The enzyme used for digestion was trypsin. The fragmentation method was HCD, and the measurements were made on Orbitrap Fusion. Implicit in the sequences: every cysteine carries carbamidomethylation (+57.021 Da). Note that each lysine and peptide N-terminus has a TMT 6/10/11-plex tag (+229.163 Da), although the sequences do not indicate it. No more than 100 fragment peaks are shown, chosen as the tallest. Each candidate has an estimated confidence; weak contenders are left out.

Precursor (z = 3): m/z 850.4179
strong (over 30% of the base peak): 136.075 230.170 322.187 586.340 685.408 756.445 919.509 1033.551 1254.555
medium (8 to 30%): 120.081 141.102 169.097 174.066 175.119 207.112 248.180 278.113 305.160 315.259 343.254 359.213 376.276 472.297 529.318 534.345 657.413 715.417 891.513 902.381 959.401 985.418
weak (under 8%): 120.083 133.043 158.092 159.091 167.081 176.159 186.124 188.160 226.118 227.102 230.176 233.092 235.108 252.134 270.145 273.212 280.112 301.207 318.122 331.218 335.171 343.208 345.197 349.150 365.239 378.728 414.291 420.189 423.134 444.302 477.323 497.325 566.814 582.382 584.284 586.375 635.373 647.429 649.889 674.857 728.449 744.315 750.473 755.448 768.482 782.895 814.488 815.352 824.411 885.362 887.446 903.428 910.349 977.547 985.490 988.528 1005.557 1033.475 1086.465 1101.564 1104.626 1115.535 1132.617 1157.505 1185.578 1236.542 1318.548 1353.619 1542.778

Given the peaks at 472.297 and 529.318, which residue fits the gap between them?
The interval measures 57.021 and matches glycine (G), residue mass 57.021.

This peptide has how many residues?
It has 21 residues.

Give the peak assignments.
* 120.081 = Imm-F
* 133.043 = Imm-C(cam)
* 136.075 = Imm-Y
* 141.102 = int PA-CO
* 158.092 = y1-NH3
* 169.097 = int PA
* 175.119 = y1
* 207.112 = int AY-CO
* 230.170 = cleaved tag
* 235.108 = int AY
* 252.134 = int PAT-H2O
* 270.145 = int PAT
* 278.113 = int YN
* 305.160 = y2-NH3
* 315.259 = a1
* 322.187 = y2
* 343.254 = b1
* 349.150 = int AYN
* 420.189 = y3-NH3
* 423.134 = int CFD
* 444.302 = a2
* 472.297 = b2
* 529.318 = b3
* 584.284 = y4
* 586.340 = b4
* 657.413 = a5
* 685.408 = b5
* 728.449 = a6
* 744.315 = y5
* 756.445 = b6
* 815.352 = y6
* 885.362 = y7-NH3
* 891.513 = a7
* 902.381 = y7
* 919.509 = b7
* 985.418 = y8-CH4SO
* 1005.557 = a8
* 1033.551 = b8
* 1086.465 = y9-CH4SO
* 1104.626 = a9
* 1132.617 = b9
* 1157.505 = y10-CH4SO
* 1254.555 = y11-CH4SO
* 1318.548 = y11
* 1353.619 = y12-CH4SO

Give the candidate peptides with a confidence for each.
LEGGVAYNVVPATM(ox)SACFDFR
Confidence: 0.99
Alternatives: none

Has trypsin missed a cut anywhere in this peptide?
None present.

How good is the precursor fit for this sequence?
Against the calculated m/z of 850.4171, the error is +1.0 ppm.